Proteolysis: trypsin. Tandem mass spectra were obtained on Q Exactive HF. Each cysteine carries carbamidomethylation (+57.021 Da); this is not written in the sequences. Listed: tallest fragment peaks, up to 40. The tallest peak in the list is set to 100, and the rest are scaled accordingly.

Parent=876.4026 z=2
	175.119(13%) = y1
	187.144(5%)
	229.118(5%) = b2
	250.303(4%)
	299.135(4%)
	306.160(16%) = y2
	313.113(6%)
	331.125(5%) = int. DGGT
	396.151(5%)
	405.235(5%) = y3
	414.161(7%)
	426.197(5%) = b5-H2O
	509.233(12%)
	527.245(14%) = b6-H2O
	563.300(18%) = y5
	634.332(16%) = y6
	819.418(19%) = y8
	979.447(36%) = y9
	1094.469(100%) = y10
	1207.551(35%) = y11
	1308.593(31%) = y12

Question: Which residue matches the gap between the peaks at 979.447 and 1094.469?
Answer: A gap of 115.022 fits aspartate (D), residue mass 115.027.

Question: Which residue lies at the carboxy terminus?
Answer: Arginine, R.

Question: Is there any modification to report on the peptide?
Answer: Negative.

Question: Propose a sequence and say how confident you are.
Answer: LDGGTTIDCGQAGTVMR
ID confidence: 99%
Lower-ranked matches: none in contention

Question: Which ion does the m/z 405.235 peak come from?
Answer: m/z 405.235 is due to y3, that is, the last 3 residues (VMR), charge 1+.

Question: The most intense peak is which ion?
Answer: The signal at m/z 1094.469 corresponds to y10, namely the last 10 residues (DCGQAGTVMR), charge 1+.